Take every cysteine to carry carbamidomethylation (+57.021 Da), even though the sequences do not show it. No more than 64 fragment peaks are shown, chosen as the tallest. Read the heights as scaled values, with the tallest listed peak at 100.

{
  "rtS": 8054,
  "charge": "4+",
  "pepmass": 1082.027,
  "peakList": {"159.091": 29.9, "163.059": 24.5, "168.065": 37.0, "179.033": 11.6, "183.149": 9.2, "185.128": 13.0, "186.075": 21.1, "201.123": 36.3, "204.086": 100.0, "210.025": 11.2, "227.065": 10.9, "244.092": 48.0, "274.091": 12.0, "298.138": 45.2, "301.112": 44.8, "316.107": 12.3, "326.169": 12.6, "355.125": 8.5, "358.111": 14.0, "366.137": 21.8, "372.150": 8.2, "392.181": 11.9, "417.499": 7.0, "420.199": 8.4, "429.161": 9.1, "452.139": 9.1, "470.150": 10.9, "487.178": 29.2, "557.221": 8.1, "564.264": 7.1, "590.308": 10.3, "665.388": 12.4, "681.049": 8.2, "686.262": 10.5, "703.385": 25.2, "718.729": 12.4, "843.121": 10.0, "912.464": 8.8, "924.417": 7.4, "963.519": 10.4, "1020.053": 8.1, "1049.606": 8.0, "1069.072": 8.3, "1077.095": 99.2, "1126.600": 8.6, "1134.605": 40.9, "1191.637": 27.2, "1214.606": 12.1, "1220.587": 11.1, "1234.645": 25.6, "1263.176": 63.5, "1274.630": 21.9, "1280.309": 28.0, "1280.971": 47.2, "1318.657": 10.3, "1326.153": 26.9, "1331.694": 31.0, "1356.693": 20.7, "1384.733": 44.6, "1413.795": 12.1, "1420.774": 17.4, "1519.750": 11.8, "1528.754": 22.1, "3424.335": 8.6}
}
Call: DQGADPDTDQEVNTAGWGSLN[+0.9840]NLGSRPDKLQELVIAVMNR (80%) or DQGADPDTDQEVNTAGWGSLNN[+0.9840]LGSRPDKLQELVIAVMNR (5%)
Localization is not certain.
Measured neutral mass: 4324.079 Da
Fragment ions under the best match:
immonium W: 159.091
int(IA): 185.128
int(SL): 201.123
b2-17: 227.065
b2: 244.092
b3: 301.112
b4-17: 355.125
b4: 372.150
y3: 420.199
int(DPDT): 429.161
b5-17: 470.150
b5: 487.178
int(PDTDQ): 557.221
y5: 590.308
int(PDTDQE): 686.262
y6: 703.385
y17(2+): 963.519
y19(2+): 1077.095
y20(2+): 1134.605
y22(2+): 1234.645
y23(2+): 1263.176
y35(3+): 1280.309
y36(3+): 1318.657
y25(2+): 1384.733

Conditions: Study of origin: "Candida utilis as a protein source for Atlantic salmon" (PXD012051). Biological source: Salmo salar. The enzyme used for digestion was trypsin. MS/MS acquired on Q Exactive.